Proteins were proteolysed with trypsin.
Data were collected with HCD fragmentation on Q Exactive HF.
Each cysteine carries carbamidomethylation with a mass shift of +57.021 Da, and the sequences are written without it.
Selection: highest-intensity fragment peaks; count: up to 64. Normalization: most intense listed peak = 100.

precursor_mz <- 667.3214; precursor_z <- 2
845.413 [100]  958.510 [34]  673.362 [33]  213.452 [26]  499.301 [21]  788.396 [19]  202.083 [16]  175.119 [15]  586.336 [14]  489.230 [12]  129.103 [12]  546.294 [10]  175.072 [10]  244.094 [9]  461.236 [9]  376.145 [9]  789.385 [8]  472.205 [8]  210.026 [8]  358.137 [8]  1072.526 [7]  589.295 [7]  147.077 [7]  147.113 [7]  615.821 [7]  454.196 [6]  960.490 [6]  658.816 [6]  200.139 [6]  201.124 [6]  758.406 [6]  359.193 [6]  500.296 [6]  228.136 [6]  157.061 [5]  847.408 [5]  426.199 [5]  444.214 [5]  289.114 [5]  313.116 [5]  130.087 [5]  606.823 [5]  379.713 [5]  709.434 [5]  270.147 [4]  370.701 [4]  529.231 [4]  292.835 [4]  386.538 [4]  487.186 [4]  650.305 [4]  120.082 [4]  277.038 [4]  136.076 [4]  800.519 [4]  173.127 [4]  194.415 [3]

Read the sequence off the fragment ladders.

The precursor ion (m/z 667.3214, charge 2+) has a neutral mass of 1332.628 Da.

y series, read from the C-terminus, beginning at water plus a proton (19.018):
y1 175.119: +156.101 = R
y(n) 499.301: +324.182 = unidentified residues
y(n) 586.336: +87.035 = S
y(n) 673.362: +87.026 = S
y(n) 788.396: +115.034 = D
y(n) 845.413: +57.017 = G
y(n) 958.510: +113.097 = L/I
The whole peptide (MH+) lies 375.13 above the last y ion, matching unidentified residues

The b-ion series, read from the N-terminus, with a start of 1.007 (one proton):
b2 175.072: +174.065 = possibly S + S
b4 376.145: +201.073 = a gap that fits N + S (order open)
b5 489.230: +113.085 = L/I

Combined: {174.065}{201.073}LGDSS{324.182}R. These steps give only the mass of each gap. L = Leu or Ile.

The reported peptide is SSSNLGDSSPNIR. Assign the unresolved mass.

SS weighs 174.064, for the gap of 174.065.
SN weighs 201.075, for the gap of 201.073.
PNI weighs 324.180, for the gap of 324.182.
The peptide's calculated mass is 1332.627 Da.

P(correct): 0.99
What each peak is: 147.077 [a2] | 157.061 [b2-H2O] | 175.072 [b2] | 175.119 [y1] | 200.139 [int. NL-CO] | 202.083 [int. SN] | 228.136 [int. NL] | 244.094 [b3-H2O] | 289.114 [int. SSN] | 358.137 [b4-H2O] | 376.145 [b4] | 461.236 [a5] | 472.205 [b5-NH3] | 489.230 [b5] | 499.301 [y4] | 529.231 [b6-NH3] | 586.336 [y5] | 658.816 [precursor-NH3^2] | 673.362 [y6] | 788.396 [y7] | 845.413 [y8] | 958.510 [y9] | 1072.526 [y10]